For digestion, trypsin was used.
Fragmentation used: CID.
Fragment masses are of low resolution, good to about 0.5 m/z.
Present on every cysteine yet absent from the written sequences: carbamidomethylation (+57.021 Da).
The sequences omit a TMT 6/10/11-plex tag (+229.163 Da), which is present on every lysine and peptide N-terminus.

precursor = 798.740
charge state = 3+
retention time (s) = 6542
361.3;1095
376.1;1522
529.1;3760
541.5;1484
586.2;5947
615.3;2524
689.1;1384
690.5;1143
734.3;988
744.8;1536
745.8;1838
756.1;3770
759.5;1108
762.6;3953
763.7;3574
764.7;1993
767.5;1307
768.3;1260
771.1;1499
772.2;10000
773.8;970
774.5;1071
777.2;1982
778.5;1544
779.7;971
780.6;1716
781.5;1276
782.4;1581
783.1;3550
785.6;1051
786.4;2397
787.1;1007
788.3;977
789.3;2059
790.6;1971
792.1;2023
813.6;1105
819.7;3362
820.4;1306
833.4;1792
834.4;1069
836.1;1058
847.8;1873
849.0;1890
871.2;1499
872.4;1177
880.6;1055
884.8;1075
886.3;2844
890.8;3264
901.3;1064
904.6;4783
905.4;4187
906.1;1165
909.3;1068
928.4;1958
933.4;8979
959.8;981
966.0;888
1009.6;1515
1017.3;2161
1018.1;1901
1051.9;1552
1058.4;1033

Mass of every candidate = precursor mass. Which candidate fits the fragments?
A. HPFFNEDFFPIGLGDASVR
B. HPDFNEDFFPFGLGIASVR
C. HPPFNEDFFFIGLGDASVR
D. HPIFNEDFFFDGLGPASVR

D.

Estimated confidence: 99%
Ions assigned:
529.1: y5+
541.5: b7++
586.2: y6+
615.3: b8++
756.1: y8+
762.6: b10++
819.7: b11++
871.2: y9+
904.6: b13++
909.3: y16++
933.4: b14++
966.0: y17++
1017.3: b16++